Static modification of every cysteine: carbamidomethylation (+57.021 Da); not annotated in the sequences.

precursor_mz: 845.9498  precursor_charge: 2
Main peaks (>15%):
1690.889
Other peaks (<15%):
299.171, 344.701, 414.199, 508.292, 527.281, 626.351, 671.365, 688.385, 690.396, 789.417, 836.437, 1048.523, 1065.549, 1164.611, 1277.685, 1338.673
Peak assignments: 1690.889 prec | 688.385 y5 | 1277.685 y10 | 626.351 b6 | 414.199 b4 | 527.281 b5 | 1164.611 y9 | 671.365 y5-NH3 | 1065.549 y8 | 789.417 b7 | 508.292 y4-NH3 | 1048.523 y8-NH3 | 299.171 b3
Top candidate: NALDIVYVDYPRPR [90%]
Formula: C77H119N21O22 | Precursor mass error: +0.7 ppm | Share of listed intensity explained: 92% | Order not fixed by the main ion series: N1-L3, V8-D9, Y10-R14

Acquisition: Species sampled: Caulobacter vibrioides NA1000. Sample details: strain: NA1000; material: whole cells. Proteins were digested with trypsin. Instrument = timsTOF Pro.